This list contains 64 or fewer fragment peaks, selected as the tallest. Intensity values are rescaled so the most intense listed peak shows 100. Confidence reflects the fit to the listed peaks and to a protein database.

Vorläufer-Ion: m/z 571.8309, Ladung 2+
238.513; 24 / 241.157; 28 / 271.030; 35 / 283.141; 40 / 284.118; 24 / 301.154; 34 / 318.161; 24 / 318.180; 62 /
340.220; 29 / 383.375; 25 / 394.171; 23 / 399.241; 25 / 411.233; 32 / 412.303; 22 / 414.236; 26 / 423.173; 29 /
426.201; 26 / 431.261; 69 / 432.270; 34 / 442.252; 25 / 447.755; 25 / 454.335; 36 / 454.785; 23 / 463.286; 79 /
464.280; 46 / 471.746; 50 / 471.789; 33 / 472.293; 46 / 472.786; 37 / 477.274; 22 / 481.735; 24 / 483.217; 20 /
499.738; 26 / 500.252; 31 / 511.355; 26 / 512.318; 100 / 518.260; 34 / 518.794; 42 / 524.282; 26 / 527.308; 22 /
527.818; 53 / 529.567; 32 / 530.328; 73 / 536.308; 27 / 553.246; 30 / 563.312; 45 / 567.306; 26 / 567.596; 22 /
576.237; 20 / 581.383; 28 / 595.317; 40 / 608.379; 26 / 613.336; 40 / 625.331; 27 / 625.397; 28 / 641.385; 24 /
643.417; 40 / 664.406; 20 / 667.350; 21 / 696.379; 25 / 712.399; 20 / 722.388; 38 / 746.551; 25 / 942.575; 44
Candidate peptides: {"AENGKLVINGK": 0.99}
Elemental formula: C49H87N15O16
Calculated mass: 1141.6455 Da
Share of listed intensity explained: 33%
Backbone bonds with an ion: 6 of 10
Precursor neutral mass: 1141.647 Da
Stretches of unproven order: N3-K5, N9-K11
Annotated peaks:
463.286: y9-NH3++
530.328: y5
431.261: y4
318.180: y3
563.312: prec-NH3++
942.575: y9
595.317: b6-H2O
613.336: b6
643.417: y6
301.154: y3-NH3
471.789: y9++
500.252: b5
536.308: y10++
414.236: y4-NH3
527.308: y10-H2O++
483.217: b5-NH3
712.399: b7

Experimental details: The sample was obtained from Ovis aries. Digested with trypsin. The measurements were made on timsTOF Pro.